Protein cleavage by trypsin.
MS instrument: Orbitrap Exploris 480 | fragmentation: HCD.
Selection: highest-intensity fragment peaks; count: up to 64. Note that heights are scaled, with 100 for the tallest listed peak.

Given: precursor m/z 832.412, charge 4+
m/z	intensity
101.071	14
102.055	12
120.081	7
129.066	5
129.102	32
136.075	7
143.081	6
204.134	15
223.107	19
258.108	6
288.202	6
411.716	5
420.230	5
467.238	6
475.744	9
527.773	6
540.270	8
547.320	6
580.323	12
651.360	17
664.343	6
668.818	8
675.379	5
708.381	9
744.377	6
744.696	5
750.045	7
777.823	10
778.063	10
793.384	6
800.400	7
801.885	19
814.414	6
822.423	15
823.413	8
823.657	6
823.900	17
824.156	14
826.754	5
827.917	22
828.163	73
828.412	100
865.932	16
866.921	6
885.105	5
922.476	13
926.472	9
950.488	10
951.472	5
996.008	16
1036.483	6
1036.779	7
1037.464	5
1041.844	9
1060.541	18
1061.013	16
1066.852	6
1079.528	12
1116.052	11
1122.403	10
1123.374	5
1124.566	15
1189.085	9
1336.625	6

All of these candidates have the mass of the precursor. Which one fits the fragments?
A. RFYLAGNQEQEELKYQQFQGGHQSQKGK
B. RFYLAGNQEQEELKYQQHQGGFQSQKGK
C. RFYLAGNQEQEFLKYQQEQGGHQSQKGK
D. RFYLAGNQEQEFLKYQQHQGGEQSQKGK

Choose C, RFYLAGNQEQEFLKYQQEQGGHQSQKGK.

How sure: very high
Assigned peaks: imm Q (101.071), imm E (102.055), imm F (120.081), int. AG (129.066), y1-18 (129.102), imm Y (136.075), y2 (204.134), int. QE (258.108), b7(2+) (411.716), b3 (467.238), b8(2+) (475.744), y10(2+) (527.773), b9(2+) (540.270), y5 (547.320), b4 (580.323), b5 (651.360), y17(3+) (664.343), b11(2+) (668.818), y6 (675.379), b6 (708.381), y19(3+) (750.045), y14-17(2+) (793.384), y14(2+) (801.885), b7 (822.423), precursor-18(4+) (827.917), precursor-17(4+) (828.163), precursor-17(4+) isotope (828.412), y15(2+) (865.932), y16(2+) (922.476), y9 (926.472), b8 (950.488), y17(2+) (996.008), b26(3+) (1041.844), y18(2+) (1060.541), b9 (1079.528), y19-17(2+) (1116.052), y19(2+) (1124.566), y20(2+) (1189.085), b11 (1336.625)